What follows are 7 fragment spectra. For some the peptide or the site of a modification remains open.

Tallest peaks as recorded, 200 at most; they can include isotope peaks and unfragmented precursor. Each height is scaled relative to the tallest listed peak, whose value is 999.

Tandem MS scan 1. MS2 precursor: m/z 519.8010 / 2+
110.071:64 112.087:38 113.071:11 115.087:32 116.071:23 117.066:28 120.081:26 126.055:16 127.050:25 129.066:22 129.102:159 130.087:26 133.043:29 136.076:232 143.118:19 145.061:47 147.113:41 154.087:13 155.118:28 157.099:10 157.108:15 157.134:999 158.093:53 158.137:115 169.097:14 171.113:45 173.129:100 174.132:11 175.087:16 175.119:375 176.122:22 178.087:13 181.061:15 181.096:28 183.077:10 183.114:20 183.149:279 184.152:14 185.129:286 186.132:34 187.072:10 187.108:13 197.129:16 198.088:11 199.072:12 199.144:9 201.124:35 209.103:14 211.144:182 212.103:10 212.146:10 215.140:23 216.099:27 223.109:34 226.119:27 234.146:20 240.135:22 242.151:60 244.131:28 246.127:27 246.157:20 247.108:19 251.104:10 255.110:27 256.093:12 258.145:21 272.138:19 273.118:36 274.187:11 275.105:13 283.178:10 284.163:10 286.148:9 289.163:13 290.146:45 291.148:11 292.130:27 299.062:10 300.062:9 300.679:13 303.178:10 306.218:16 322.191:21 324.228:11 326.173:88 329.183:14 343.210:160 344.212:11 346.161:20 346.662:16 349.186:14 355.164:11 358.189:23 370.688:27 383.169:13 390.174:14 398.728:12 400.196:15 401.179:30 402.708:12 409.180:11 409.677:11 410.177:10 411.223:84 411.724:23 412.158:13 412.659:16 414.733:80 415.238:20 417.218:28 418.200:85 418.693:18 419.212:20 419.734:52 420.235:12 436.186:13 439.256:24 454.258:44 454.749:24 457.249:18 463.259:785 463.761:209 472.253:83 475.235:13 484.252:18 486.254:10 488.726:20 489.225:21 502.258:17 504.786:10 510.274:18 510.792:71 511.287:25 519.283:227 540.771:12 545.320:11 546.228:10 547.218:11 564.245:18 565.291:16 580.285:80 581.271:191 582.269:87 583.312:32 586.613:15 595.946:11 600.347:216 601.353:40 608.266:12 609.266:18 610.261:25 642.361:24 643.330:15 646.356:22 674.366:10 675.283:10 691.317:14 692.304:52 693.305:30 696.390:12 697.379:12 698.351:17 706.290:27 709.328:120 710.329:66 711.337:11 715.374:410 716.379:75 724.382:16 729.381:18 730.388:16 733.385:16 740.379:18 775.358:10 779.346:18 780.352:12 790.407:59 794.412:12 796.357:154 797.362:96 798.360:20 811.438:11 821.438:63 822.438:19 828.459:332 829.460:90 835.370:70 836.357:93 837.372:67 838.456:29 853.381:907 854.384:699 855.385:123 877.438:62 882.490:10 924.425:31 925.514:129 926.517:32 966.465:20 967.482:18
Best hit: LPLDKEPAR - confident
Error: +0.5 ppm; Intensity explained: 34%
Fragment annotation:
175.119,y1+
246.157,y2+
343.210,y3+
472.253,y4+
600.347,y5+
300.679,y5++
715.374,y6+
358.189,y6++
828.459,y7+
414.733,y7++
925.514,y8+
463.259,y8++
211.144,b2+
324.228,b3+
439.256,b4+
696.390,b6+
157.108,y1-H2O+
158.093,y1-NH3+
698.351,y6-NH3+
349.186,y6-H2O++
811.438,y7-NH3+
454.258,y8-H2O++
454.749,y8-NH3++
306.218,b3-H2O+
183.149,a2+
510.792,parent-H2O++
511.287,parent-NH3++
326.173,int(PLD)
486.254,int(LDKE)
583.312,int(PLDKE)
112.087,immonium R-NH3
176.122,y1+ iso1
184.152,a2+ iso1
212.146,b2+ iso1
344.212,y3+ iso1
415.238,y7++ iso1
463.761,y8++ iso1
601.353,y5+ iso1
716.379,y6+ iso1
829.460,y7+ iso1
926.517,y8+ iso1

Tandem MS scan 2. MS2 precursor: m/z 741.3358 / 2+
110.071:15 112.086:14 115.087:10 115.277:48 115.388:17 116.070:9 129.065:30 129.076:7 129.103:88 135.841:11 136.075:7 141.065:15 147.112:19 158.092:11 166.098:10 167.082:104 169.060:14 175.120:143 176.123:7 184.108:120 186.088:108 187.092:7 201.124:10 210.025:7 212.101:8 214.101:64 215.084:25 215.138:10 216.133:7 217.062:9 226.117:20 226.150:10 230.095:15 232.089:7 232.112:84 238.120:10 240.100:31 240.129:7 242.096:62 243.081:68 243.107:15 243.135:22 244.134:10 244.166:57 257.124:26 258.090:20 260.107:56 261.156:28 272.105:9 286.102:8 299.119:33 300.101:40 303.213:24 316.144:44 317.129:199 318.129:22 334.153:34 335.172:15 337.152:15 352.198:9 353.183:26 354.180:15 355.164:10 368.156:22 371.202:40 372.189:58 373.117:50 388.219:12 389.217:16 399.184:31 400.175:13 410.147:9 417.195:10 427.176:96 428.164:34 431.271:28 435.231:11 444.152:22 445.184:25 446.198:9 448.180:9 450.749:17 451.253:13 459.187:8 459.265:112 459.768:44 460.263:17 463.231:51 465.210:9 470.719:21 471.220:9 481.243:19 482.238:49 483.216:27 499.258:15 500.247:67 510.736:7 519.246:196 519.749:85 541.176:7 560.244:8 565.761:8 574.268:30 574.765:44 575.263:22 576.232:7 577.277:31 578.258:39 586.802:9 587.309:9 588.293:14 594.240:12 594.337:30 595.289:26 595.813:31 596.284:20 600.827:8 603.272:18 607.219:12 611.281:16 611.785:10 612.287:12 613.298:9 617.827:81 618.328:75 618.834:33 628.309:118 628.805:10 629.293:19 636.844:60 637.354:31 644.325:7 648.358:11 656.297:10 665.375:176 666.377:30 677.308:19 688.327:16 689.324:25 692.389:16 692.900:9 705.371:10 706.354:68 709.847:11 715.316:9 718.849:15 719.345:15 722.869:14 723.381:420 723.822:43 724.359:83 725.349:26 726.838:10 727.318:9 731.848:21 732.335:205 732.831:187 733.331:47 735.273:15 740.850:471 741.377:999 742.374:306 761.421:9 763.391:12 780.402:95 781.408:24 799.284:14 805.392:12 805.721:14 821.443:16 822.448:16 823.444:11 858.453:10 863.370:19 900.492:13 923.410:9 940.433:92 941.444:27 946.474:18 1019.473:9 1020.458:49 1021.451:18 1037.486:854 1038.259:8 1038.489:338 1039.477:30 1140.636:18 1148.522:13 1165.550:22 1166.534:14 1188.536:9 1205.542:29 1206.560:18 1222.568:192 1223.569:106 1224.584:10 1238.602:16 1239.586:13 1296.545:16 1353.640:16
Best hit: QMGQPC[Carbamidomethyl]DAYQKR - confident
Error: +1.3 ppm; Intensity explained: 44%
Fragment annotation:
175.120,y1+
303.213,y2+
431.271,y3+
594.337,y4+
665.375,y5+
780.402,y6+
940.433,y7+
470.719,y7++
1037.486,y8+
519.246,y8++
1165.550,y9+
1222.568,y10+
677.308,y11++
260.107,b2+
317.129,b3+
445.184,b4+
158.092,y1-NH3+
923.410,y7-NH3+
1019.473,y8-H2O+
1020.458,y8-NH3+
510.736,y8-NH3++
1148.522,y9-NH3+
574.268,y9-H2O++
574.765,y9-NH3++
1205.542,y10-NH3+
603.272,y10-NH3++
242.096,b2-H2O+
243.081,b2-NH3+
299.119,b3-H2O+
300.101,b3-NH3+
427.176,b4-H2O+
428.164,b4-NH3+
799.284,b7-H2O+
232.112,a2+
417.195,a4+
732.335,parent-H2O++
186.088,int(GQ)
226.117,int(QP)
230.095,int(PC[Carbamidomethyl]-CO)
258.090,int(PC[Carbamidomethyl])
373.117,int(PC[Carbamidomethyl]D)
444.152,int(PC[Carbamidomethyl]DA)
607.219,int(PC[Carbamidomethyl]DAY)
735.273,int(PC[Carbamidomethyl]DAYQ)
112.086,immonium R-NH3
136.075,immonium Y
176.123,y1+ iso1
187.092,int(GQ) iso1
318.129,b3+ iso1
471.220,y7++ iso1
519.749,y8++ iso1
575.263,y9-NH3++ iso1
666.377,y5+ iso1
732.831,parent-H2O++ iso1
733.331,parent-H2O++ iso2
781.408,y6+ iso1
941.444,y7+ iso1
1038.489,y8+ iso1
1223.569,y10+ iso1

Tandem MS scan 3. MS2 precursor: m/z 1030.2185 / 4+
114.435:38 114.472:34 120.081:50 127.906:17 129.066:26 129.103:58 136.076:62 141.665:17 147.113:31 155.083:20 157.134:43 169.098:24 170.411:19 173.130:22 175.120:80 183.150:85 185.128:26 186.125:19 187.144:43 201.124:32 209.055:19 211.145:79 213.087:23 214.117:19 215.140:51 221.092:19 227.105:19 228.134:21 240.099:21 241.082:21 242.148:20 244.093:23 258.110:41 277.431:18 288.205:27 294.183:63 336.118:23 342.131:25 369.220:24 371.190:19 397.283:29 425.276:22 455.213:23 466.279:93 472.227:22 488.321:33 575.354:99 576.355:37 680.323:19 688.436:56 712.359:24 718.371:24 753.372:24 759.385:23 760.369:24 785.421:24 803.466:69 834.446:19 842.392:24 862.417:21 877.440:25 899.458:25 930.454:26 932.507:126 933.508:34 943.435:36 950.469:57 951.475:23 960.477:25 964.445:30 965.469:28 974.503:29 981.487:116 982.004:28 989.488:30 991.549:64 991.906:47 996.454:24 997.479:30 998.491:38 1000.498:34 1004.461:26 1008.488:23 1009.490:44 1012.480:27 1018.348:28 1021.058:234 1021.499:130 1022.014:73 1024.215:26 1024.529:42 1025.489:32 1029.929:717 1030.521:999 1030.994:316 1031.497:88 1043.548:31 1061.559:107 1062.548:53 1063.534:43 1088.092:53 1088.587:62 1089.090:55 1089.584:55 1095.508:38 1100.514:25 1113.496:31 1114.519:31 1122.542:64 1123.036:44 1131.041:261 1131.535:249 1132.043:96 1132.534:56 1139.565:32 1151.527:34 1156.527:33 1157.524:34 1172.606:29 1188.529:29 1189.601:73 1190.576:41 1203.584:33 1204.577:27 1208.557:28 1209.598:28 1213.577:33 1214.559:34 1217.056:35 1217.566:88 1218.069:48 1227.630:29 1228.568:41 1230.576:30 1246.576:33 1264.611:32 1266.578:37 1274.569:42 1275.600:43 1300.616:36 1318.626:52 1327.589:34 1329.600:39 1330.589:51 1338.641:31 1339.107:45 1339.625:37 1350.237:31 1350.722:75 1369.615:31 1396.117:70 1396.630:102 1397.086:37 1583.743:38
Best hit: LTPLPEDNSM[Oxidation]NVDQDGDPSDRMEVQEQEEDISSLIR - confident
Error: +1.8 ppm; Intensity explained: 31%
Fragment annotation:
175.120,y1+
288.205,y2+
488.321,y4+
575.354,y5+
688.436,y6+
803.466,y7+
932.507,y8+
1061.559,y9+
1189.601,y10+
1318.626,y11+
981.487,y16++
1131.041,y19++
1188.529,y20++
1217.056,y21++
1274.569,y22++
1396.117,y24++
215.140,b2+
425.276,b4+
1114.519,b10+
1228.568,b11+
1043.548,y9-H2O+
1172.606,y10-NH3+
1300.616,y11-H2O+
1122.542,y19-NH3++
1208.557,y21-NH3++
1329.600,y23-H2O++
294.183,b3-H2O+
862.417,b8-H2O+
950.469,b9-NH3+
1327.589,b24-H2O++
187.144,a2+
397.283,a4+
342.131,int(PED)
455.213,int(LPED)
576.355,y5+ iso1
933.508,y8+ iso1
951.475,b9-NH3+ iso1
1123.036,y19-NH3++ iso1
1131.535,y19++ iso1
1132.043,y19++ iso2
1132.534,y19++ iso3
1217.566,y21++ iso1
1218.069,y21++ iso2
1396.630,y24++ iso1

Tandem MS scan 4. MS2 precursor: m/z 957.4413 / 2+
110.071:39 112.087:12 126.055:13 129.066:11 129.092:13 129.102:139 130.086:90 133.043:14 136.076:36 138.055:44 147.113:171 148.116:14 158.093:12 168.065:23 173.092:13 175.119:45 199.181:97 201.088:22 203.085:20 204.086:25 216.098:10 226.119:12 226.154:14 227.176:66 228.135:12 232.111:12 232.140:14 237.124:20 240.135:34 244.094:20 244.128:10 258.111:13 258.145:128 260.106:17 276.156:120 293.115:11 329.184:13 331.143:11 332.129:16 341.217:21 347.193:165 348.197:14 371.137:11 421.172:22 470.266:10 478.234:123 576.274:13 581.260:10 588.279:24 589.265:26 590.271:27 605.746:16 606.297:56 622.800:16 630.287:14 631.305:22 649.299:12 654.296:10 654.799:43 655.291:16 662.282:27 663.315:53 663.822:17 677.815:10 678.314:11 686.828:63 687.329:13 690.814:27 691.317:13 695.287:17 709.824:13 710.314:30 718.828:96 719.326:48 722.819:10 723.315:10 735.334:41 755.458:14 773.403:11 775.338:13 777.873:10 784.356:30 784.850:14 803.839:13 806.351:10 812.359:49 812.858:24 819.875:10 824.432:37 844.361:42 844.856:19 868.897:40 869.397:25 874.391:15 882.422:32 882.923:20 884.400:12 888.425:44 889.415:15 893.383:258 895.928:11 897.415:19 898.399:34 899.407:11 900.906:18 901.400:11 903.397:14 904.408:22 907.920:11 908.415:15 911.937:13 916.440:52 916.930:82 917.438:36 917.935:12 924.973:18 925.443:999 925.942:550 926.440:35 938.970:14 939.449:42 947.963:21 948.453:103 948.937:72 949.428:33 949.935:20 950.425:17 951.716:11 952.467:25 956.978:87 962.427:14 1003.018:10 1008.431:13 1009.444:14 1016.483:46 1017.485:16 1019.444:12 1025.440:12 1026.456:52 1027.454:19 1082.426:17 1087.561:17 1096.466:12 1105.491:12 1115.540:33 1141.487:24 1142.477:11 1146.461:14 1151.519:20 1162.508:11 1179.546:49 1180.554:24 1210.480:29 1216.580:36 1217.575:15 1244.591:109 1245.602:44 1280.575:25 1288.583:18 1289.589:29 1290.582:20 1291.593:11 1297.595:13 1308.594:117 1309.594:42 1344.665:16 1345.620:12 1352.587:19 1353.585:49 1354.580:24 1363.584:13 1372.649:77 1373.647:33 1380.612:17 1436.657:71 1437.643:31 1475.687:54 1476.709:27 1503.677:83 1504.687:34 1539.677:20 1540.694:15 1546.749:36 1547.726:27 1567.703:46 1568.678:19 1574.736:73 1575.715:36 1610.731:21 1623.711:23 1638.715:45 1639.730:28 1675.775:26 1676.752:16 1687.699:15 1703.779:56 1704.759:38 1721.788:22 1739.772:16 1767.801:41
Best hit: ILNEM[Oxidation]RDQYEQMAEK - confident
Error: +1.1 ppm; Intensity explained: 62%
Fragment annotation:
147.113,y1+
276.156,y2+
347.193,y3+
478.234,y4+
606.297,y5+
735.334,y6+
898.399,y7+
1026.456,y8+
1141.487,y9+
1297.595,y10+
649.299,y10++
722.819,y11++
1687.699,y13+
844.361,y13++
900.906,y14++
227.176,b2+
341.217,b3+
470.266,b4+
773.403,b6+
888.425,b7+
1016.483,b8+
1179.546,b9+
590.271,b9++
1308.594,b10+
654.799,b10++
1436.657,b11+
718.828,b11++
1567.703,b12+
784.356,b12++
1638.715,b13+
819.875,b13++
884.400,b14++
129.102,y1-H2O+
130.086,y1-NH3+
258.145,y2-H2O+
329.184,y3-H2O+
588.279,y5-H2O+
589.265,y5-NH3+
1009.444,y8-NH3+
1280.575,y10-NH3+
690.814,y11-CH4SO++
1623.711,y13-CH4SO+
812.359,y13-CH4SO++
868.897,y14-CH4SO++
824.432,b7-CH4SO+
1162.508,b9-NH3+
1244.591,b10-CH4SO+
1372.649,b11-CH4SO+
709.824,b11-H2O++
710.314,b11-NH3++
775.338,b12-H2O++
1574.736,b13-CH4SO+
1703.779,b14-CH4SO+
199.181,a2+
1610.731,a13+
925.443,parent-CH4SO++
948.937,parent-NH3++
331.143,int(QMA)
332.129,int(MAE)
421.172,int(QYE)
112.087,immonium R-NH3
136.076,immonium Y
148.116,y1+ iso1
348.197,y3+ iso1
691.317,y11-CH4SO++ iso1
719.326,b11++ iso1
723.315,y11++ iso1
812.858,y13-CH4SO++ iso1
844.856,y13++ iso1
869.397,y14-CH4SO++ iso1
899.407,y7+ iso1
901.400,y14++ iso1
925.942,parent-CH4SO++ iso1
926.440,parent-CH4SO++ iso2
1017.485,b8+ iso1
1027.454,y8+ iso1
1180.554,b9+ iso1
1245.602,b10-CH4SO+ iso1
1309.594,b10+ iso1
1373.647,b11-CH4SO+ iso1
1639.730,b13+ iso1

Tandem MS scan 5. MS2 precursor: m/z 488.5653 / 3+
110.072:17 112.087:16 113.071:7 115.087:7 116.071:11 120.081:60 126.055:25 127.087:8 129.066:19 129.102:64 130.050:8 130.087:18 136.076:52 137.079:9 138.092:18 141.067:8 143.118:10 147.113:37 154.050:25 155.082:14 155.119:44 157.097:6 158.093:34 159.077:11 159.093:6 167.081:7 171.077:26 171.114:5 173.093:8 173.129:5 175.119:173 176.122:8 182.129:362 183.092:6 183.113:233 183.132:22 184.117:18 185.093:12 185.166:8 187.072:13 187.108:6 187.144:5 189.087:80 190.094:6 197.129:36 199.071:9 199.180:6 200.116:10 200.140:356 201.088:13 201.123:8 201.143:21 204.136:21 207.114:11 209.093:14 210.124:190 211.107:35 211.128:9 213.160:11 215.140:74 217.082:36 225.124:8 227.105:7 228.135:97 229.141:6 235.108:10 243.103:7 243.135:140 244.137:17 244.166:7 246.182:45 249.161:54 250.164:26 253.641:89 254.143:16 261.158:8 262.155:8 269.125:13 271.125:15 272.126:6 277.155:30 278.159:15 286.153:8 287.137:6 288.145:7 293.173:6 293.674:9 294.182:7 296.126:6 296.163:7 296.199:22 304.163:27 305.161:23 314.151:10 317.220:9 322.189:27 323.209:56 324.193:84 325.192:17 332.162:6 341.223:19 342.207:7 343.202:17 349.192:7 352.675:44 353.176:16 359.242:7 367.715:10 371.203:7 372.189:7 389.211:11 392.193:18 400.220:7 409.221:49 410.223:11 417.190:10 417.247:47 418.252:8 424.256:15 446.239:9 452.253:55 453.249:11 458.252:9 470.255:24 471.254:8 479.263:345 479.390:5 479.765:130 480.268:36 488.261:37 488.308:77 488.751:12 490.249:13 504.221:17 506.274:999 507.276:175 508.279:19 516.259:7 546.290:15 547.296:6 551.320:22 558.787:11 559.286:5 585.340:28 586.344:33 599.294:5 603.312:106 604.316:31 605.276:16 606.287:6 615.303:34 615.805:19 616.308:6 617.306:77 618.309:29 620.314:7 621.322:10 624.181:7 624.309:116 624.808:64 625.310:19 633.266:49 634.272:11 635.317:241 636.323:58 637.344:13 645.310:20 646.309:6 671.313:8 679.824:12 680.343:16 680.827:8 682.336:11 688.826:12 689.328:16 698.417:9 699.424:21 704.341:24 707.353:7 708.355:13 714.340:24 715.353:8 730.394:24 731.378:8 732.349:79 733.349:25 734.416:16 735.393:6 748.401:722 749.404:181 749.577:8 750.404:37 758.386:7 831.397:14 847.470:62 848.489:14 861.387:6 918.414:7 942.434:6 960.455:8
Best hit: SEMREVEGELER - probable
Error: +1.3 ppm; Intensity explained: 14%
Fragment annotation:
175.119,y1+
304.163,y2+
417.247,y3+
546.290,y4+
603.312,y5+
960.455,y8+
558.787,y9++
624.309,y10++
688.826,y11++
217.082,b2+
504.221,b4+
633.266,b5+
861.387,b7+
918.414,b8+
158.093,y1-NH3+
286.153,y2-H2O+
287.137,y2-NH3+
400.220,y3-NH3+
714.340,y6-H2O+
615.303,y10-H2O++
679.824,y11-H2O++
199.071,b2-H2O+
189.087,a2+
605.276,a5+
732.349,parent++
112.087,immonium R-NH3
176.122,y1+ iso1
418.252,y3+ iso1
547.296,y4+ iso1
559.286,y9++ iso1
604.316,y5+ iso1
615.805,y10-H2O++ iso1
616.308,y10-H2O++ iso2
624.808,y10++ iso1
625.310,y10++ iso2
634.272,b5+ iso1
689.328,y11++ iso1

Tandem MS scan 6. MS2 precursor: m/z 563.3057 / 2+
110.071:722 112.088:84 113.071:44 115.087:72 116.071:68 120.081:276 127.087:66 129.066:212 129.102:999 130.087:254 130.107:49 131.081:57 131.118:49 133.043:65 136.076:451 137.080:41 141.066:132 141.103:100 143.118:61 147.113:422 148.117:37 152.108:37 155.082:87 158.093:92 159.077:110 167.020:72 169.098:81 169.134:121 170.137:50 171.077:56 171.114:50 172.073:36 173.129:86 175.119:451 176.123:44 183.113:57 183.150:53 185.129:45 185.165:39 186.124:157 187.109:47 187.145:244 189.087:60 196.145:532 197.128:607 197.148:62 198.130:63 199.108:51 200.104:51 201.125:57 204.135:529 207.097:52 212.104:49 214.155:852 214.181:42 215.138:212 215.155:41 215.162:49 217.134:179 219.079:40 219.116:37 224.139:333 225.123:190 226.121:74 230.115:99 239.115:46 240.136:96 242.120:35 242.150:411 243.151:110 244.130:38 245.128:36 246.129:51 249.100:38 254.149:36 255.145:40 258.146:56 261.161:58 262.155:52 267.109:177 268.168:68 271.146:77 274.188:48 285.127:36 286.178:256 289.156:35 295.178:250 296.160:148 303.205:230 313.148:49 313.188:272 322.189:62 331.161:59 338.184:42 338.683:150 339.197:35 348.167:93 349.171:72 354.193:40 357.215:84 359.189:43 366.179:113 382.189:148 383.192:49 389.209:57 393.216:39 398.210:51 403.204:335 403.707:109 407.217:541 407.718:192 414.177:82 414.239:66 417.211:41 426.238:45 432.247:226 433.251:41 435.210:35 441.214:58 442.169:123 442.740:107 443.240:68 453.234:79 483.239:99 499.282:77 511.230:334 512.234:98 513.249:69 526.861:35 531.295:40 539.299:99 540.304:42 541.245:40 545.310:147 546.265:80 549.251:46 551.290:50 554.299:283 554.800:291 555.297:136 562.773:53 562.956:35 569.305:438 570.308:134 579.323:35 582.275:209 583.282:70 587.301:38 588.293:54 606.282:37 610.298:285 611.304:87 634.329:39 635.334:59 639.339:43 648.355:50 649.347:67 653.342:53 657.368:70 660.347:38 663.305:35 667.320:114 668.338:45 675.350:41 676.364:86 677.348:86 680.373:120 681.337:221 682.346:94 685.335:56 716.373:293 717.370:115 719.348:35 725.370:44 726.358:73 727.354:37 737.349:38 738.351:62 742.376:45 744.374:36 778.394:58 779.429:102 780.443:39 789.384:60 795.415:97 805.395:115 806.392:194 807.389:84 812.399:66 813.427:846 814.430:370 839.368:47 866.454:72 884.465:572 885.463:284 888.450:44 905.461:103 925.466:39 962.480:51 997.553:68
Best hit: QLAPFHEVGK - confident
Error: -0.9 ppm; Intensity explained: 61%
Fragment annotation:
147.113,y1+
204.135,y2+
303.205,y3+
432.247,y4+
569.305,y5+
716.373,y6+
813.427,y7+
407.217,y7++
884.465,y8+
442.740,y8++
997.553,y9+
499.282,y9++
242.150,b2+
313.188,b3+
129.102,y1-H2O+
130.087,y1-NH3+
186.124,y2-H2O+
187.109,y2-NH3+
286.178,y3-NH3+
414.239,y4-H2O+
551.290,y5-H2O+
795.415,y7-H2O+
398.210,y7-H2O++
866.454,y8-H2O+
224.139,b2-H2O+
225.123,b2-NH3+
295.178,b3-H2O+
296.160,b3-NH3+
393.216,b4-NH3+
539.299,b5-H2O+
676.364,b6-H2O+
677.348,b6-NH3+
338.683,b6-H2O++
805.395,b7-H2O+
806.392,b7-NH3+
403.204,b7-H2O++
905.461,b8-NH3+
453.234,b8-NH3++
962.480,b9-NH3+
214.155,a2+
554.299,parent-H2O++
554.800,parent-NH3++
141.103,int(AP-CO)
169.098,int(AP)
185.129,int(LA)
217.134,int(PF-CO)
239.115,int(HE-CO)
245.128,int(PF)
249.100,int(HE-H2O)
267.109,int(HE)
348.167,int(HEV-H2O)
366.179,int(HEV)
382.189,int(PFH)
414.177,int(FHE)
511.230,int(PFHE)
513.249,int(FHEV)
610.298,int(PFHEV)
667.320,int(PFHEVG)
110.071,immonium H
120.081,immonium F
130.107,y1-H2O+ iso1
148.117,y1+ iso1
243.151,b2+ iso1
383.192,int(PFH) iso1
403.707,b7-H2O++ iso1
407.718,y7++ iso1
433.251,y4+ iso1
443.240,y8++ iso1
512.234,int(PFHE) iso1
540.304,b5-H2O+ iso1
555.297,parent-NH3++ iso1
570.308,y5+ iso1
611.304,int(PFHEV) iso1
807.389,b7-NH3+ iso1
814.430,y7+ iso1
885.463,y8+ iso1

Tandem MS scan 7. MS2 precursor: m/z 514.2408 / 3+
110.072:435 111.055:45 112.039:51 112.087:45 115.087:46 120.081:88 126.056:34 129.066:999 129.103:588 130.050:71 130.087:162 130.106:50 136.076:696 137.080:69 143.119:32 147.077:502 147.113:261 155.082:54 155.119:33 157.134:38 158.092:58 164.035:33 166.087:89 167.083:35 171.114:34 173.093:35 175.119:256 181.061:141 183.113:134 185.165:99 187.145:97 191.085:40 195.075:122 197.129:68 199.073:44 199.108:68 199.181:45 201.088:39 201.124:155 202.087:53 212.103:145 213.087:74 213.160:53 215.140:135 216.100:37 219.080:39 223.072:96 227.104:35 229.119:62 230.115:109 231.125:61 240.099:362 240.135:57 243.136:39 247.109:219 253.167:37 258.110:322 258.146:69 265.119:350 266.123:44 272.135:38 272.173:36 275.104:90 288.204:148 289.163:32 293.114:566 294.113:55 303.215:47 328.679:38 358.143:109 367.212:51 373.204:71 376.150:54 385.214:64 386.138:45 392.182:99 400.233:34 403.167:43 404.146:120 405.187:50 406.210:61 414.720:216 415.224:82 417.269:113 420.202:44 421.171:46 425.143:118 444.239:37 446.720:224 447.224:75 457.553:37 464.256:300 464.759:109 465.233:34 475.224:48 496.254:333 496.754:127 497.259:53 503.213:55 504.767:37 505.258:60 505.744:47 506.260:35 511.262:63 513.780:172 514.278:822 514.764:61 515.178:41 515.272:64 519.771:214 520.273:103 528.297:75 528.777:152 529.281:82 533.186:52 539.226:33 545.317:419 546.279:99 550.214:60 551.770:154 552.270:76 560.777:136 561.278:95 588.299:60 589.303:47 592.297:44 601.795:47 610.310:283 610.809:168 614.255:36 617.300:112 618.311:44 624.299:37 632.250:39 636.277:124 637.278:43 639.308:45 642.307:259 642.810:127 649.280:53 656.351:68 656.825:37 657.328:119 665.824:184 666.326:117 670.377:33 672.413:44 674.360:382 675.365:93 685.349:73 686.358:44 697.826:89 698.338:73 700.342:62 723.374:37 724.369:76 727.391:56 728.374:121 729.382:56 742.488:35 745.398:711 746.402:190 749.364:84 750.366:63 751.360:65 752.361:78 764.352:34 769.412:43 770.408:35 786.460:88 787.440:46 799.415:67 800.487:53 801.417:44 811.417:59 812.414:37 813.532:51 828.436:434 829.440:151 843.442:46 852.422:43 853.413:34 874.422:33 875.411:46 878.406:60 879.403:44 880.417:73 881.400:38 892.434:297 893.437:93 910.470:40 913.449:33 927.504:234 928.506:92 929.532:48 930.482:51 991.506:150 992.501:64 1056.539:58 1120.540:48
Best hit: EQYEAM[Oxidation]AEKNRR - likely
Fragment annotation:
175.119,y1+
991.506,y8+
496.254,y8++
1120.540,y9+
560.777,y9++
642.307,y10++
258.110,b2+
421.171,b3+
550.214,b4+
158.092,y1-NH3+
927.504,y8-CH4SO+
464.256,y8-CH4SO++
528.777,y9-CH4SO++
551.770,y9-H2O++
610.310,y10-CH4SO++
697.826,y11-NH3++
240.099,b2-H2O+
403.167,b3-H2O+
404.146,b3-NH3+
533.186,b4-NH3+
230.115,a2+
112.087,immonium R-NH3
136.076,immonium Y
137.080,immonium Y iso1
464.759,y8-CH4SO++ iso1
496.754,y8++ iso1
497.259,y8++ iso2
529.281,y9-CH4SO++ iso1
552.270,y9-H2O++ iso1
561.278,y9++ iso1
610.809,y10-CH4SO++ iso1
642.810,y10++ iso1
928.506,y8-CH4SO+ iso1
992.501,y8+ iso1

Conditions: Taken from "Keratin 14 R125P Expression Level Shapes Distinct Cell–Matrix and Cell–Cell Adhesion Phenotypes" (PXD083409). Sample: Homo sapiens. The sample was digested using trypsin. Instrument | Q Exactive HF.